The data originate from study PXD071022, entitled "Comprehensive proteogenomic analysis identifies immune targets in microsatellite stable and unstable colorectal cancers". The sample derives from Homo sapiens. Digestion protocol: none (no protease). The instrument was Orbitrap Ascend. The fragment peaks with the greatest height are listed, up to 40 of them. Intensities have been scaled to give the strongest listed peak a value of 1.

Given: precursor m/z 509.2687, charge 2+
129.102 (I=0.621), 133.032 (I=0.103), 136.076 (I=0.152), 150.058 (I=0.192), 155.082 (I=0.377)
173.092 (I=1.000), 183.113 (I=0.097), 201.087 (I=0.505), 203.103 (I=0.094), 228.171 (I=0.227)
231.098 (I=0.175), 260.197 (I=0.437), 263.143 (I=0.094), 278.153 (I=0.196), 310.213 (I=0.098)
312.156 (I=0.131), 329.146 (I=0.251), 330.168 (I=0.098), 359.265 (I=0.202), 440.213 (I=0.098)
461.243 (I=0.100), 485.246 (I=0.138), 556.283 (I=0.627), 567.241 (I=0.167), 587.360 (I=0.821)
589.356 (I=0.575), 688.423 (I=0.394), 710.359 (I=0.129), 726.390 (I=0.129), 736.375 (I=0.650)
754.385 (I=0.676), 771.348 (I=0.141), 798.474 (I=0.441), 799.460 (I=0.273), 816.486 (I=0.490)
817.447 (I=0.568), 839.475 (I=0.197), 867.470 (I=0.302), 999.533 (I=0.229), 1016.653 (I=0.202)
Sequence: AETEPIVKM
Confidence in the match: almost certain, 99%
Modifications: none | Elemental formula: C44H76N10O15S | Calculated mass: 1016.5212 Da | Intensity explained: 27% | Cleavages seen: 4 of 8 | Source protein: Eukaryotic translation initiation factor 3 subunit E (EIF3E, P60228) | Protein positions: 86-94 | Organism: Homo sapiens | Neutral mass: 1016.523 Da | Residues whose order the peaks leave open: A1-E2, T3-E4, P5-V7
Explained peaks:
| m/z | ion |
|---|---|
| 150.058 | y1 +M |
| 278.153 | y2 +K |
| 587.360 | y5 +PIV |
| 817.447 | y7 +TE |
| 201.087 | b2 +AE |
| 173.092 | a2 |
| 310.213 | int. PIV |
Probable co-eluting peptide: AEQVTEVKI/2 at m/z 508.79, with y2 260.197, b3 329.146, y3 359.265, y5 589.356, y6 688.423, y7 816.486